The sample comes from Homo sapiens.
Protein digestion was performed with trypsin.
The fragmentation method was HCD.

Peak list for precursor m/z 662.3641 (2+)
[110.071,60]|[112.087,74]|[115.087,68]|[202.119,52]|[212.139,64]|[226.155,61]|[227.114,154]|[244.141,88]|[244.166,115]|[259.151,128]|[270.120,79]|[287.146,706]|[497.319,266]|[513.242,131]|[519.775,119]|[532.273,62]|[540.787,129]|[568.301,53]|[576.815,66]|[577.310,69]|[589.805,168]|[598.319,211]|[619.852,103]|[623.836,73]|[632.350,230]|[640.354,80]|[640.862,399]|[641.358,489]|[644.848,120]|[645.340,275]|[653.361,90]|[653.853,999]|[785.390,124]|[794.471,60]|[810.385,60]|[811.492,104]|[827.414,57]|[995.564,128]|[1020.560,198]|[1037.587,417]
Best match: [+43.0058]-SRPETGRPRPK [90%]
Modified residues: carbamylation on the N-terminus
Formula: C54H94N22O17
Monoisotopic mass: 1322.7167 Da
Bonds covered: 4 of 10
Observed mass: 1322.714 Da
Residues whose order the peaks leave open: S1-R2, P3-E4, T5-R7, P8-R9, P10-K11
Matched peaks: y2 244.166 | y4 497.319 | y7 811.492 | y9 1037.587 | b2 287.146 | b4 513.242 | b7 827.414 | b9 2+ 540.787 | y2-H2O 226.155 | y7-NH3 794.471 | y9-NH3 1020.560 | b2-NH3 270.120 | b7-NH3 810.385 | b9-NH3 2+ 532.273 | a2 259.151 | precursor-H2O 2+ 653.361 | precursor-NH3 2+ 653.853 | immonium R-NH3 112.087